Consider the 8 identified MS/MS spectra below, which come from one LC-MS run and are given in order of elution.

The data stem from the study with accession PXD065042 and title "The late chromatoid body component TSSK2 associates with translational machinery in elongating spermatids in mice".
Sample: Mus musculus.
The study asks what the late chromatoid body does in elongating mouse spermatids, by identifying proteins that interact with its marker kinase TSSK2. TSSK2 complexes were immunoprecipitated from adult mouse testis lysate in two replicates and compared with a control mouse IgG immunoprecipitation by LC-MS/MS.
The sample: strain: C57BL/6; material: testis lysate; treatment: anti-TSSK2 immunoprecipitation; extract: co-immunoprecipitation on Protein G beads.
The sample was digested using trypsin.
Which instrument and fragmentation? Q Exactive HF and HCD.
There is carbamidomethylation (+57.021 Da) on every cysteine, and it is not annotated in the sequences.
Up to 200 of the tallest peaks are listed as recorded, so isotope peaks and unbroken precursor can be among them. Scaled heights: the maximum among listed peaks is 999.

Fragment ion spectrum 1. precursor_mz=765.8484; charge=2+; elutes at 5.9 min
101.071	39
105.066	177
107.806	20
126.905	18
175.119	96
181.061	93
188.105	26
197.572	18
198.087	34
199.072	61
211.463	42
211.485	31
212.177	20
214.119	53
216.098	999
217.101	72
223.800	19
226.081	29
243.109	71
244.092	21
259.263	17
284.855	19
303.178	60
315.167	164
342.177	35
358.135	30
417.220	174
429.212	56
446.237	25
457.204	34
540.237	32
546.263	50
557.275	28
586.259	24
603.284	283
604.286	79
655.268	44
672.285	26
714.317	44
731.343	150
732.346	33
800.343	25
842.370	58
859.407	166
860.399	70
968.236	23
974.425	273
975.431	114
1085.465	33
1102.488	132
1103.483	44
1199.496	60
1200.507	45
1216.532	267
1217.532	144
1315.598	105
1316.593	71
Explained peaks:
- 101.071: Imm-Q
- 175.119: y(1)
- 188.105: a(2)
- 198.087: b(2)-18
- 199.072: b(2)-17
- 214.119: int(VN)
- 216.098: b(2)
- 217.101: b(2) isotope
- 243.109: int(NQ)
- 244.092: int(QD)
- 303.178: y(2)
- 315.167: b(3)
- 342.177: int(QVN)
- 358.135: int(NQD)
- 417.220: y(3)
- 429.212: b(4)
- 457.204: int(VNQD)
- 540.237: b(5)-17
- 546.263: y(4)
- 557.275: b(5)
- 586.259: y(5)-17
- 603.284: y(5)
- 604.286: y(5) isotope
- 655.268: b(6)-17
- 714.317: y(6)-17
- 731.343: y(6)
- 732.346: y(6) isotope
- 842.370: y(7)-17
- 859.407: y(7)
- 974.425: y(8)
- 975.431: y(8) isotope
- 1085.465: y(9)-17
- 1102.488: y(9)
- 1103.483: y(9) isotope
- 1199.496: y(10)-17
- 1200.507: y(10)-17 isotope
- 1216.532: y(10)
- 1217.532: y(10) isotope
- 1315.598: y(11)
- 1316.593: y(11) isotope
Best candidate: SQVNQDQQGENQR (confidence 0.99)

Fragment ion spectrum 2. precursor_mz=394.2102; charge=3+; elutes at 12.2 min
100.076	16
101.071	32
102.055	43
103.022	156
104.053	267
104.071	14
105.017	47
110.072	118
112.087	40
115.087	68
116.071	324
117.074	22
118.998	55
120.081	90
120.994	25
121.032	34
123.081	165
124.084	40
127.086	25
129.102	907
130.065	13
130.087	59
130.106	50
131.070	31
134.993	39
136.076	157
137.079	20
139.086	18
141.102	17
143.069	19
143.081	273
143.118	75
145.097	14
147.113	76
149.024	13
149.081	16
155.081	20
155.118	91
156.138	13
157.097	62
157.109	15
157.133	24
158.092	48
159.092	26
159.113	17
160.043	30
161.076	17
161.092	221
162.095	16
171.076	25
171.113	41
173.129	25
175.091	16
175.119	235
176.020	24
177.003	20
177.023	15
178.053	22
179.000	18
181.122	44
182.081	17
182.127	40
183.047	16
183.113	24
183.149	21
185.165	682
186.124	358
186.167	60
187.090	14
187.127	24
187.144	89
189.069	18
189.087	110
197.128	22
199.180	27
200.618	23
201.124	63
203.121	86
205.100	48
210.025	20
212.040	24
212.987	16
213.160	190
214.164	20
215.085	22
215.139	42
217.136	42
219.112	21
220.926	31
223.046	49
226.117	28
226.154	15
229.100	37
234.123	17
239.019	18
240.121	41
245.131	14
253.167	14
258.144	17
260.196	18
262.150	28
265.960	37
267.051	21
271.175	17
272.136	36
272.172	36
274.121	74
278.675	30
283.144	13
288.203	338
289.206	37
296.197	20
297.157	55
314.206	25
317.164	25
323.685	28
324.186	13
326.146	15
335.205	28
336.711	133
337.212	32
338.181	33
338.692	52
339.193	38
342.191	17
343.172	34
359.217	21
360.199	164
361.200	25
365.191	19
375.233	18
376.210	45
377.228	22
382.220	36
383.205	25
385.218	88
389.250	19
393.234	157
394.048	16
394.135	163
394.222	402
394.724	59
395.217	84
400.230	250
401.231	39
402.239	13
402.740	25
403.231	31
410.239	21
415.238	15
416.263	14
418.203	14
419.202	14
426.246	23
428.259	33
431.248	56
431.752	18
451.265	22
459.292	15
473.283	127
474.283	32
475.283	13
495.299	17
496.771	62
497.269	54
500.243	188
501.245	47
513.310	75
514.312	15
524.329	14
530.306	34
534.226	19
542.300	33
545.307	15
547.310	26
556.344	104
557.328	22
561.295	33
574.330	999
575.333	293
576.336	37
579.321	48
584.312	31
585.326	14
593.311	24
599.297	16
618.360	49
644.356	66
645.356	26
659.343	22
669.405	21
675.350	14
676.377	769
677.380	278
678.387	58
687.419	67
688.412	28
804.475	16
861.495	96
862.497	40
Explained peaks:
- 101.071: Imm-Q
- 104.053: Imm-M
- 112.087: Imm-R-17
- 136.076: Imm-Y
- 137.079: Imm-Y isotope
- 161.092: a(2)
- 162.095: a(2) isotope
- 171.076: b(2)-18
- 182.081: y(1)
- 189.087: b(2)
- 338.692: y(5)^2+
- 339.193: y(5)^2+ isotope
- 402.740: y(6)^2+
- 431.248: y(7)^2+
- 431.752: y(7)^2+ isotope
- 451.265: y(3)
- 496.771: y(8)^2+
- 497.269: y(8)^2+ isotope
- 579.321: y(4)
- 676.377: y(5)
- 677.380: y(5) isotope
- 678.387: y(5) 2nd isotope
- 804.475: y(6)
- 861.495: y(7)
- 862.497: y(7) isotope
Best candidate: STMGKPQRLY (confidence 0.99)

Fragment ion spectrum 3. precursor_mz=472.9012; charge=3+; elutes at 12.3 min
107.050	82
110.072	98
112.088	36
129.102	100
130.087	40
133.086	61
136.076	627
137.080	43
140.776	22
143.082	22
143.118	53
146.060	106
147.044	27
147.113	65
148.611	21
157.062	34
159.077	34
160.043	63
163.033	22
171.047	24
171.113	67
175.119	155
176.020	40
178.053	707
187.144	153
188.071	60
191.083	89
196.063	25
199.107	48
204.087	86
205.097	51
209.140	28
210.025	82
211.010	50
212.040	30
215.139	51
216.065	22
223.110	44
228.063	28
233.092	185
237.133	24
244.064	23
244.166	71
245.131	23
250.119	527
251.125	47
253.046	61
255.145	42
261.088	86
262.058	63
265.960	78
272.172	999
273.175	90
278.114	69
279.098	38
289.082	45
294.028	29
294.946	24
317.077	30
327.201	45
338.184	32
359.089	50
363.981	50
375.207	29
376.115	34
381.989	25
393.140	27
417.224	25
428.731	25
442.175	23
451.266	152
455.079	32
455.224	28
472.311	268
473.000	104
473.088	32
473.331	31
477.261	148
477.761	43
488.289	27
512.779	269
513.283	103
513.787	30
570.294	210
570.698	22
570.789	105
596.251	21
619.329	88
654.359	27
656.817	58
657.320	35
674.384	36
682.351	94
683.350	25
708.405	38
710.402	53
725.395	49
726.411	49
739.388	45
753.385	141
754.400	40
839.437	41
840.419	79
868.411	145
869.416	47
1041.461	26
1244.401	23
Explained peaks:
- 112.088: Imm-R-17
- 136.076: Imm-Y
- 137.080: Imm-Y isotope
- 143.118: int(AV-28)
- 171.113: int(AV)
- 175.119: y(1)
- 250.119: a(2)
- 251.125: a(2) isotope
- 255.145: y(2)-17
- 261.088: b(2)-17
- 272.172: y(2)
- 273.175: y(2) isotope
- 278.114: b(2)
- 279.098: int(YD)
- 376.115: b(3)-17
- 393.140: b(3)
- 428.731: y(7)^2+
- 477.261: y(8)^2+
- 477.761: y(8)^2+ isotope
- 512.779: y(9)^2+
- 513.283: y(9)^2+ isotope
- 513.787: y(9)^2+ 2nd isotope
- 570.294: y(10)^2+
- 682.351: int(PEAVRE)
- 683.350: int(PEAVRE) isotope
- 839.437: y(7)-17
Best candidate: NYDAPEAVREPR (confidence 0.99)

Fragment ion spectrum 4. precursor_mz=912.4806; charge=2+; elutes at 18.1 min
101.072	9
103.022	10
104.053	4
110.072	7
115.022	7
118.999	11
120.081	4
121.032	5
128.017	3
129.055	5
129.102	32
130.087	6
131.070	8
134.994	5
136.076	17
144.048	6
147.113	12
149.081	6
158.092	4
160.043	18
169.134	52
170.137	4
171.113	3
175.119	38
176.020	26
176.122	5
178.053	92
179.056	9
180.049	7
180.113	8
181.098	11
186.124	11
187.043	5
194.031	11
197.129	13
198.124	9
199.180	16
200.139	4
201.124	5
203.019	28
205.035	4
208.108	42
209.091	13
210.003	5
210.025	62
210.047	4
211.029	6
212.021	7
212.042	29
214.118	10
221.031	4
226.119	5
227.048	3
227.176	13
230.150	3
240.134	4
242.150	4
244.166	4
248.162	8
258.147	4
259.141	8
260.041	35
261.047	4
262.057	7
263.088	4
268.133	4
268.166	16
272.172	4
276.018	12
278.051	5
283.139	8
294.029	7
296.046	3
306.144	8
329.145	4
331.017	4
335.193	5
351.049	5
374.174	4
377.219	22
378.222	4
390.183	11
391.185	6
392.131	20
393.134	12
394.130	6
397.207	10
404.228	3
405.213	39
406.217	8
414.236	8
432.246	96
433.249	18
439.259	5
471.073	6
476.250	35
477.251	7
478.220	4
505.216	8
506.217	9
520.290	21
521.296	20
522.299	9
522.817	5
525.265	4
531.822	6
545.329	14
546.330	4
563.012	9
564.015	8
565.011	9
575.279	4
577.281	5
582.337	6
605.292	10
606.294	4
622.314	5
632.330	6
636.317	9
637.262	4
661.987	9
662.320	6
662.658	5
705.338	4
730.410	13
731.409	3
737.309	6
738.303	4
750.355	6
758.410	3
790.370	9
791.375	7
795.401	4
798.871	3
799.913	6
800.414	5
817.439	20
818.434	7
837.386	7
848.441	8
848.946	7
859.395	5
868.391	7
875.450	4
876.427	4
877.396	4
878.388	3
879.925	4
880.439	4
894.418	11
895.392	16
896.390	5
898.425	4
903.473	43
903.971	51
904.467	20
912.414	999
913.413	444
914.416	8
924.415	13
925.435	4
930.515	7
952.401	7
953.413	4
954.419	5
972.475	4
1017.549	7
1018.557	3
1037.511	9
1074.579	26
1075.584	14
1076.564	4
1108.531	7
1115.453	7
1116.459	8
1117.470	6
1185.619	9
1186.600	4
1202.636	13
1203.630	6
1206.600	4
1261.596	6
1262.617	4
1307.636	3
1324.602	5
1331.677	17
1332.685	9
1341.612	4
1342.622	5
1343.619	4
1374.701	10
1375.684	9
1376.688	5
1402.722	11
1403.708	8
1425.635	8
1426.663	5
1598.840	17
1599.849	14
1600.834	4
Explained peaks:
- 101.072: a(1)
- 129.102: y(1)-18
- 130.087: y(1)-17
- 147.113: y(1)
- 198.124: a(2)
- 208.108: b(2)-18
- 209.091: b(2)-17
- 226.119: b(2)
- 230.150: y(2)-18
- 240.134: int(GSL-18)
- 248.162: y(2)
- 258.147: int(GSL)
- 268.166: int(PVA)
- 306.144: b(3)-17
- 329.145: int(AEQ)
- 335.193: y(3)
- 397.207: int(PVAE)
- 404.228: b(4)-18
- 405.213: b(4)-17
- 406.217: b(4)-17 isotope
- 414.236: y(4)-18
- 432.246: y(4)
- 433.249: y(4) isotope
- 476.250: b(5)-17
- 477.251: b(5)-17 isotope
- 525.265: int(PVAEQ)
- 545.329: y(5)
- 546.330: y(5) isotope
- 605.292: b(6)-17
- 606.294: b(6)-17 isotope
- 622.314: b(6)
- 730.410: y(7)
- 731.409: y(7) isotope
- 790.370: b(8)-17
- 791.375: b(8)-17 isotope
- 799.913: y(16)^2+
- 800.414: y(16)^2+ isotope
- 817.439: y(8)
- 848.441: y(17)^2+
- 848.946: y(17)^2+ isotope
- 876.427: b(9)-18
- 877.396: b(9)-17
- 894.418: b(9)
- 903.473: p-18^2+
- 903.971: p-17^2+
- 904.467: p-17^2+ isotope
- 930.515: y(9)
- 1017.549: y(10)
- 1018.557: y(10) isotope
- 1074.579: y(11)
- 1075.584: y(11) isotope
- 1185.619: y(12)-17
- 1202.636: y(12)
- 1203.630: y(12) isotope
- 1262.617: b(13)-17
- 1331.677: y(13)
- 1332.685: y(13) isotope
- 1374.701: b(14)-18
- 1375.684: b(14)-17
- 1376.688: b(14)-17 isotope
- 1402.722: y(14)
- 1598.840: y(16)
- 1599.849: y(16) isotope
Best candidate: QPPVAEQGSLSGQLPSTK (confidence 0.99)

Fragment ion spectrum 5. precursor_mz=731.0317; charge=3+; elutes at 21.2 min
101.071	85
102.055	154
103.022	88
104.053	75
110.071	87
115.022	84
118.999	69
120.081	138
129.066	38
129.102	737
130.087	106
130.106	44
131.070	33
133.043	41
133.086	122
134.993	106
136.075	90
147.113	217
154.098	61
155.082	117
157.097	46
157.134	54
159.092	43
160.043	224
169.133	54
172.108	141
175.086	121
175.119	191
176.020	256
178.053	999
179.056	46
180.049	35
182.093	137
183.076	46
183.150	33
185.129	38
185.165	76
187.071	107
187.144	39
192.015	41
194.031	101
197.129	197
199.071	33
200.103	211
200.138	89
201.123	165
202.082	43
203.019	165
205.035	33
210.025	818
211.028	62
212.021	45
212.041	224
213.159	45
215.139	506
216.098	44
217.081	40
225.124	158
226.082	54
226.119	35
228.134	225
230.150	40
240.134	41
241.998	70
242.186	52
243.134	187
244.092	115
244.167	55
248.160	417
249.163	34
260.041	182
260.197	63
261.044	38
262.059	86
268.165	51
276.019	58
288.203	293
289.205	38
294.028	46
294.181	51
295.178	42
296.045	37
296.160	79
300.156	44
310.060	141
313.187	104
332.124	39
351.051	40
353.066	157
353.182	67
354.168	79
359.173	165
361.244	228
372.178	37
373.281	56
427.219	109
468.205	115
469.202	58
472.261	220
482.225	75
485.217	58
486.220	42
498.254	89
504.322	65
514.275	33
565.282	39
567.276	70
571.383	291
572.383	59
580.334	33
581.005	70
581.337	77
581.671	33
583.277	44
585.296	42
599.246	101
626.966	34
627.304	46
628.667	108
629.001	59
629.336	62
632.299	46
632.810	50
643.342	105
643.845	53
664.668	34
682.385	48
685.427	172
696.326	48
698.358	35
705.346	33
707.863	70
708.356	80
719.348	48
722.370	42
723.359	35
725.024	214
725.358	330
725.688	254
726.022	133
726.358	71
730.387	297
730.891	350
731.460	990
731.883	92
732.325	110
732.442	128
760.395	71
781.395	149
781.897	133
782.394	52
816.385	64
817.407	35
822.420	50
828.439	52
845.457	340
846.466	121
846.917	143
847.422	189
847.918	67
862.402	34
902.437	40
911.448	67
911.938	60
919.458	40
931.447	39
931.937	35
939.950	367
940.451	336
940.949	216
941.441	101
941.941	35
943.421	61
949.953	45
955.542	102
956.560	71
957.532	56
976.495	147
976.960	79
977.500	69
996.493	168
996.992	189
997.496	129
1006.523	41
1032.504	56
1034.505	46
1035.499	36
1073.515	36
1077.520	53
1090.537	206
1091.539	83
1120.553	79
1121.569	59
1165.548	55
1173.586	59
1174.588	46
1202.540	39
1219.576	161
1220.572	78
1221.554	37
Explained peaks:
- 101.071: a(1)
- 102.055: Imm-E
- 104.053: Imm-M
- 120.081: Imm-F
- 159.092: Imm-W
- 172.108: a(2)
- 175.119: y(1)
- 182.093: b(2)-18
- 183.076: b(2)-17
- 200.103: b(2)
- 295.178: b(3)-18
- 296.160: b(3)-17
- 300.156: int(IGE)
- 313.187: b(3)
- 353.182: b(4)-17
- 482.225: b(5)-17
- 626.966: y(16)^3+
- 627.304: y(16)^3+ isotope
- 643.342: y(11)^2+
- 643.845: y(11)^2+ isotope
- 707.863: y(12)^2+
- 719.348: y(6)
- 725.024: p-18^3+
- 725.358: p-17^3+
- 725.688: p-17^3+ isotope
- 726.022: p-17^3+ 2nd isotope
- 726.358: p-17^3+ 3rd isotope
- 781.395: y(13)^2+
- 781.897: y(13)^2+ isotope
- 782.394: y(13)^2+ 2nd isotope
- 846.917: y(14)^2+
- 847.422: y(14)^2+ isotope
- 847.918: y(14)^2+ 2nd isotope
- 902.437: y(15)-18^2+
- 939.950: y(16)^2+
- 940.451: y(16)^2+ isotope
- 940.949: y(16)^2+ 2nd isotope
- 996.493: y(17)^2+
- 996.992: y(17)^2+ isotope
- 997.496: y(17)^2+ 2nd isotope
- 1202.540: b(11)-17
- 1219.576: b(11)
- 1220.572: b(11) isotope
Best candidate: QAIGEMFEGQKRPSSWPSR (confidence 0.99)

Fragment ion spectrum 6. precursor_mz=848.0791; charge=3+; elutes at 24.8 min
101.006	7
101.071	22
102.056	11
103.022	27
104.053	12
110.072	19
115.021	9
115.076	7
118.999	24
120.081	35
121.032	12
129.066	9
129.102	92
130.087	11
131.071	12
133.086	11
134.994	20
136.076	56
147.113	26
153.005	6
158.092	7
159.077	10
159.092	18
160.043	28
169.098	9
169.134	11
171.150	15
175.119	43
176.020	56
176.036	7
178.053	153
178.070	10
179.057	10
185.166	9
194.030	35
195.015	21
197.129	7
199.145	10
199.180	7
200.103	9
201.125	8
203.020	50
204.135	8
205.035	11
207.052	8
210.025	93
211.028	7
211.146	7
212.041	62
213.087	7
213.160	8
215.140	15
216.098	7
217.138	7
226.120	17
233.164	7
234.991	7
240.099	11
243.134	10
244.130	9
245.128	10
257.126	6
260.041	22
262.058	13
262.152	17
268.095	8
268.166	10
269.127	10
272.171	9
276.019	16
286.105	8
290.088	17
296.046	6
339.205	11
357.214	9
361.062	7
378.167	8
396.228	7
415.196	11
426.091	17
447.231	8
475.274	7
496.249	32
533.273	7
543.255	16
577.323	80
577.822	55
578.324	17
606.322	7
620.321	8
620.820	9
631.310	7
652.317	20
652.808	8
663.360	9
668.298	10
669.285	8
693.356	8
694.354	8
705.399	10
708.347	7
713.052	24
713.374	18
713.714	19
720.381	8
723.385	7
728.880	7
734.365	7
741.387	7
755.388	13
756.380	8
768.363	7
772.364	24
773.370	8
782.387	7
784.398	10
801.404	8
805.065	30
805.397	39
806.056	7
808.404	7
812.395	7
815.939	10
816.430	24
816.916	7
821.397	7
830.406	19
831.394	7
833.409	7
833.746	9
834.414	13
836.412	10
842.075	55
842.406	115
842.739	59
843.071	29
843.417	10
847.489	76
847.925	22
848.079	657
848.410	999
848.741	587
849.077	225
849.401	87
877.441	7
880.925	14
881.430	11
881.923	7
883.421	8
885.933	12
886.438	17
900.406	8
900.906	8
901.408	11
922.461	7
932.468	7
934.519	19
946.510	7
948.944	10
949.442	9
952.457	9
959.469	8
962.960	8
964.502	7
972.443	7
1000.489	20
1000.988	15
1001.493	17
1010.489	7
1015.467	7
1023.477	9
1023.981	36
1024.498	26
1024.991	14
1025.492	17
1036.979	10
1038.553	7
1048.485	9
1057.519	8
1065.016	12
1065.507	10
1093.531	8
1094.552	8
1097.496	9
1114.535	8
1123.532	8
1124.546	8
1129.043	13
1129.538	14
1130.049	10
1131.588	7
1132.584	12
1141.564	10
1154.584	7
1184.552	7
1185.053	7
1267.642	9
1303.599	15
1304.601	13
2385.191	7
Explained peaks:
- 101.071: Imm-Q
- 102.056: a(1)
- 120.081: Imm-F
- 136.076: Imm-Y
- 158.092: y(1)-17
- 175.119: y(1)
- 245.128: y(2)-17
- 262.152: y(2)
- 269.127: b(2)-17
- 378.167: y(6)-17^2+
- 415.196: b(3)
- 447.231: b(7)^2+
- 496.249: y(4)
- 543.255: b(4)
- 620.321: b(10)^2+
- 620.820: b(10)^2+ isotope
- 772.364: y(6)
- 773.370: y(6) isotope
- 805.065: y(20)^3+
- 805.397: y(20)^3+ isotope
- 812.395: b(14)-18^2+
- 842.075: p-18^3+
- 842.406: p-17^3+
- 842.739: p-17^3+ isotope
- 843.071: p-17^3+ 2nd isotope
- 848.079: p^3+
- 848.410: p^3+ isotope
- 848.741: p^3+ 2nd isotope
- 849.077: p^3+ 3rd isotope
- 885.933: b(15)^2+
- 886.438: b(15)^2+ isotope
- 901.408: y(7)
- 959.469: b(16)^2+
- 1000.489: y(17)^2+
- 1000.988: y(17)^2+ isotope
- 1001.493: y(17)^2+ 2nd isotope
- 1015.467: b(17)-17^2+
- 1023.981: b(17)^2+
- 1048.485: y(8)
- 1094.552: b(9)-17
- 1129.043: y(19)^2+
- 1129.538: y(19)^2+ isotope
- 1130.049: y(19)^2+ 2nd isotope
- 1184.552: b(20)^2+
- 1185.053: b(20)^2+ isotope
- 1303.599: y(11)
- 1304.601: y(11) isotope
Best candidate: EREQPPRFAQPGTFEFEYASR (confidence 0.99)

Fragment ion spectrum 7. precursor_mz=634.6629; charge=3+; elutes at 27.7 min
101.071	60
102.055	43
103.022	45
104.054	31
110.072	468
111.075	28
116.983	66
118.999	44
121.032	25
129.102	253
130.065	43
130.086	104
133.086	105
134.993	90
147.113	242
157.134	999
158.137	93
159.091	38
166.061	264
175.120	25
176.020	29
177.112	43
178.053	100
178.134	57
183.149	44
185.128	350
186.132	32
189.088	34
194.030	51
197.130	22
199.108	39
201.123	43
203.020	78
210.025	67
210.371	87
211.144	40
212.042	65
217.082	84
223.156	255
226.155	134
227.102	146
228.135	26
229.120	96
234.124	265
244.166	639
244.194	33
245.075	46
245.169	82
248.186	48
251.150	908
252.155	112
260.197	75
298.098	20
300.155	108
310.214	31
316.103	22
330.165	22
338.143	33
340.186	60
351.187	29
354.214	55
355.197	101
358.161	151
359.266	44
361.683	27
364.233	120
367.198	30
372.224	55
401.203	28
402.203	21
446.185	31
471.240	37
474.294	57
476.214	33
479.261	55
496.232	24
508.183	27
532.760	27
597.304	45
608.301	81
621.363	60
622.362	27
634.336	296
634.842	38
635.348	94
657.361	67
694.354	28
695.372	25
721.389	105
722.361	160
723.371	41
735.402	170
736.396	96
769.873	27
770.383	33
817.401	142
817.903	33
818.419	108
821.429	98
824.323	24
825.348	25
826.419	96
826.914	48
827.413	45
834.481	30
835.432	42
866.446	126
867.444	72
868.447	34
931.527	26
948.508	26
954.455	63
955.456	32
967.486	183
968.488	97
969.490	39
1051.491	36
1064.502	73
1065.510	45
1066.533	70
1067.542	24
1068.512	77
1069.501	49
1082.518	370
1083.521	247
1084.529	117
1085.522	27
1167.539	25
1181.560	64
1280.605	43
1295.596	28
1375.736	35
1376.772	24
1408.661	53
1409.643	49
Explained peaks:
- 101.071: Imm-Q
- 102.055: Imm-E
- 110.072: Imm-H
- 111.075: Imm-H isotope
- 129.102: y(1)-18
- 130.086: y(1)-17
- 147.113: y(1)
- 159.091: Imm-W
- 223.156: a(2)
- 226.155: y(2)-18
- 244.166: y(2)
- 245.169: y(2) isotope
- 251.150: b(2)
- 252.155: b(2) isotope
- 354.214: y(3)-18
- 355.197: y(3)-17
- 358.161: int(IDE)
- 364.233: b(3)
- 372.224: y(3)
- 446.185: int(CWV)
- 479.261: b(4)
- 608.301: b(5)
- 657.361: y(5)
- 721.389: b(6)
- 769.873: y(12)^2+
- 817.401: y(6)
- 826.419: y(13)^2+
- 826.914: y(13)^2+ isotope
- 827.413: y(13)^2+ 2nd isotope
- 834.481: b(7)
- 948.508: b(8)
- 954.455: y(7)
- 955.456: y(7) isotope
- 1051.491: y(8)-17
- 1068.512: y(8)
Best candidate: LHIDEILNHCWVQPK (confidence 0.99)
Probable co-eluting peptide: ALDTMNFDVIK (2+, m/z 633.82): b(2) 185.128, y(2) 260.197, b(3) 300.155, y(3) 359.266, b(4) 401.203, y(4) 474.294, y(5) 621.363, y(6) 735.402, y(7) 866.446, y(8) 967.486, y(9) 1082.518

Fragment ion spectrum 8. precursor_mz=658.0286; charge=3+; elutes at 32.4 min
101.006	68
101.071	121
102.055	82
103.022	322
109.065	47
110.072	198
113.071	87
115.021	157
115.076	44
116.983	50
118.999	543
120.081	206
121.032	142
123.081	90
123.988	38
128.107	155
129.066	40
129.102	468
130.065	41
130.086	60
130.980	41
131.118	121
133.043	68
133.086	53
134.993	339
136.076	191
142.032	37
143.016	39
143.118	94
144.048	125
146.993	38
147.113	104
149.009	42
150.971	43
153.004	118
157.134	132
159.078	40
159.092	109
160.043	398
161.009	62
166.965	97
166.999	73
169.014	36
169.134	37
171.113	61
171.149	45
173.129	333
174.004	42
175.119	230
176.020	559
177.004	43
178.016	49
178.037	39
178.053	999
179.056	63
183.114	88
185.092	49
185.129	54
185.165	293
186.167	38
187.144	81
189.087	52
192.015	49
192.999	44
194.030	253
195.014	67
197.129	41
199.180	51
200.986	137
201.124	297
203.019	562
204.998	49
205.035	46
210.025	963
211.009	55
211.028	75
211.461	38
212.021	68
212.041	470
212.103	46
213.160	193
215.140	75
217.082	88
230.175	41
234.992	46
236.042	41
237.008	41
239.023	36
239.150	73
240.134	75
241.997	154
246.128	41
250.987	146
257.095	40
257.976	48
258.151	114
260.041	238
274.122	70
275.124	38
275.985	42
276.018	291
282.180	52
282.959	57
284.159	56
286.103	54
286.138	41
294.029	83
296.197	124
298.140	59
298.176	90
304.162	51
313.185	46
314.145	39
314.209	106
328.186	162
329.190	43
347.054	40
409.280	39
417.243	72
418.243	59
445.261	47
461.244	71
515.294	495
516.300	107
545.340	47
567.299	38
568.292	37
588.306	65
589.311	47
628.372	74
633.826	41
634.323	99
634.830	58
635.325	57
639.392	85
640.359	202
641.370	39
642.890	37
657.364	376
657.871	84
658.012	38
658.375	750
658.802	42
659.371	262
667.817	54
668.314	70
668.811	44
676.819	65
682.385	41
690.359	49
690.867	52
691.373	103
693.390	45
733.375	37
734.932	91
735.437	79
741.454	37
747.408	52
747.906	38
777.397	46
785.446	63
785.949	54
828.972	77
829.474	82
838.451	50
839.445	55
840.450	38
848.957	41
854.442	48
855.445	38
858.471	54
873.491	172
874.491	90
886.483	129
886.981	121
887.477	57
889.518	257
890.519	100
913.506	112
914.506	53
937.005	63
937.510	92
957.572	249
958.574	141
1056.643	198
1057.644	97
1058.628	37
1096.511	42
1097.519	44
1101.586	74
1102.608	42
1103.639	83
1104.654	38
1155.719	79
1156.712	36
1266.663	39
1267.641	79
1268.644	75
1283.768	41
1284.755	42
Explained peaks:
- 101.071: Imm-Q
- 102.055: Imm-E
- 173.129: a(2)
- 175.119: y(1)
- 183.114: b(2)-18
- 201.124: b(2)
- 298.140: b(3)-18
- 304.162: y(2)
- 417.243: y(3)
- 545.340: y(4)
- 734.932: y(13)^2+
- 735.437: y(13)^2+ isotope
- 785.446: y(14)^2+
- 785.949: y(14)^2+ isotope
- 828.972: y(15)^2+
- 829.474: y(15)^2+ isotope
- 886.483: y(16)^2+
- 886.981: y(16)^2+ isotope
- 887.477: y(16)^2+ 2nd isotope
- 937.005: y(17)^2+
- 937.510: y(17)^2+ isotope
- 957.572: y(8)
- 958.574: y(8) isotope
- 1056.643: y(9)
- 1057.644: y(9) isotope
- 1155.719: y(10)
- 1283.768: y(11)
Best candidate: VTDSTGQQVVGELLKLER (confidence 0.90)